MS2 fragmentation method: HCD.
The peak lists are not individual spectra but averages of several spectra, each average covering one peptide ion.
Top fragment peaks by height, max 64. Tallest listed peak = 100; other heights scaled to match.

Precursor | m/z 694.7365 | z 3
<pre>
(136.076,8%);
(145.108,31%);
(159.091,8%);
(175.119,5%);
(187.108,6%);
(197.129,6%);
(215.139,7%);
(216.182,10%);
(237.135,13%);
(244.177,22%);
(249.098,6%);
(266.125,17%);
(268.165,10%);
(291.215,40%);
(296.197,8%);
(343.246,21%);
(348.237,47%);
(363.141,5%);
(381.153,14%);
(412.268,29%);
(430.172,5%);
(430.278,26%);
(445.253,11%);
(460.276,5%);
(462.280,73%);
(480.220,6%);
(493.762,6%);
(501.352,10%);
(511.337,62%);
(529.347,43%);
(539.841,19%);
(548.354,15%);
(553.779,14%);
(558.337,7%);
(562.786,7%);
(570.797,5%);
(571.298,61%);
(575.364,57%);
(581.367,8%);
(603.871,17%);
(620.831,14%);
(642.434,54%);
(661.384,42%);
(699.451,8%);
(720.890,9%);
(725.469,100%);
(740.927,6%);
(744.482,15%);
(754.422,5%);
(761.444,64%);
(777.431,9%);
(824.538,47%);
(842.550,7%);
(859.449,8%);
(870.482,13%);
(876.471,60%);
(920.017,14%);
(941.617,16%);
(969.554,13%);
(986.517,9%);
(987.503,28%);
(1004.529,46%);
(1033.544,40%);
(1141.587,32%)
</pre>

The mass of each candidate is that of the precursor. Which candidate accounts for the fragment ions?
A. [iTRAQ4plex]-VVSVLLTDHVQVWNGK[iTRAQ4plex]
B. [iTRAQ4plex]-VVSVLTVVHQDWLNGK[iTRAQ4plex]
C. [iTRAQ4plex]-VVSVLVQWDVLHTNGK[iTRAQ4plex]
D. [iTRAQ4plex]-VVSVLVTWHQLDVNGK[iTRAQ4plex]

[iTRAQ4plex]-VVSVLTVVHQDWLNGK[iTRAQ4plex], choice B.

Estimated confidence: 0.99
Fragment assignments:
145.108	intact tag
159.091	W immonium
187.108	internal VS
197.129	internal LT-H2O
215.139	internal LT
216.182	a1
237.135	internal VH
244.177	b1
266.125	internal HQ
291.215	y1
343.246	b2
348.237	y2
381.153	internal HQD
412.268	b3-H2O
430.172	internal QDW
430.278	b3
445.253	y3-NH3
462.280	y3
480.220	internal VHQD
493.762	y7-H2O++
501.352	a4
511.337	b4-H2O
529.347	b4
539.841	b9++
558.337	y4-NH3
562.786	y8-NH3++
571.298	y8++
575.364	y4
603.871	b10++
620.831	y9++
642.434	b5
661.384	b11++
720.890	y11++
725.469	b6-H2O
754.422	b12++
761.444	y5
777.431	y12++
824.538	b7-H2O
842.550	b7
859.449	y6-NH3
870.482	y14++
876.471	y6
920.017	y15++
941.617	b8
986.517	y7-H2O
987.503	y7-NH3
1004.529	y7
1141.587	y8